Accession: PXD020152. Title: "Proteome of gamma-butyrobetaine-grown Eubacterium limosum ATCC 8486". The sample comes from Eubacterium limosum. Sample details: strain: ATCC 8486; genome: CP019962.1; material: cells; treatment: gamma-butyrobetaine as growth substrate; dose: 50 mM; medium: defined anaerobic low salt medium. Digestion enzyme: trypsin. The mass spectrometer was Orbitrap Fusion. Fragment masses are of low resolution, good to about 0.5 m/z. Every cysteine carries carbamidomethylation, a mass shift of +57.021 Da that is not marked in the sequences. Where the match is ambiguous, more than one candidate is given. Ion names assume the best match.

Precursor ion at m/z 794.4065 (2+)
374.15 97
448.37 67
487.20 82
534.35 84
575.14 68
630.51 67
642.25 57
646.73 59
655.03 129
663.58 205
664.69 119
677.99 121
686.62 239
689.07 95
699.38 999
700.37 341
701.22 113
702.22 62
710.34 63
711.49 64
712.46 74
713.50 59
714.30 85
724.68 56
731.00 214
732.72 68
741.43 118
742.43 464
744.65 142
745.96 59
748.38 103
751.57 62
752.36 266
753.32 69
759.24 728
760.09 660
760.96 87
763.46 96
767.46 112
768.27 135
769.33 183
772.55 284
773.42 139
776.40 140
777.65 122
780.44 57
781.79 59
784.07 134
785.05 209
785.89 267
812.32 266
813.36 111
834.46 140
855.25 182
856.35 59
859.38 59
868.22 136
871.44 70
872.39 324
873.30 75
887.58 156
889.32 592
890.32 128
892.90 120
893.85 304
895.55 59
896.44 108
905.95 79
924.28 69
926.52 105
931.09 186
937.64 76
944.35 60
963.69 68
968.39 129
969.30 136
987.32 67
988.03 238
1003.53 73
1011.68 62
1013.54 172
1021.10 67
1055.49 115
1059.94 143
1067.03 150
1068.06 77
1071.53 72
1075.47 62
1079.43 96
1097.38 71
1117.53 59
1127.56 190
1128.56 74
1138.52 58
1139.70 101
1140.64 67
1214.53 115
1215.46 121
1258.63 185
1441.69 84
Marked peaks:
374.15: y(4)
487.20: y(5)
699.38: y(7)
812.32: y(8)
926.52: y(9)
1013.54: y(10)
1127.56: y(11)
1258.63: y(12)
686.62: y(13)^2
575.14: b(5)
776.40: b(7)
889.32: b(8)
1214.53: b(11)
1441.69: b(14)
759.24: b(7)-17
871.44: b(8)-18
872.39: b(8)-17
968.39: b(9)-18
700.37: y(7)+i
813.36: y(8)+i
873.30: b(8)-17+i
890.32: b(8)+i
1128.56: y(11)+i
Candidate: SEIMNSNIPDIGGIK (99%)
Chemical formula: C67H114N18O24S
Bond coverage: 10 of 14
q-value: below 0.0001
Source protein: Peptide chain release factor 1 (prfA, A0AAC9QTY3)
Taxon: Eubacterium limosum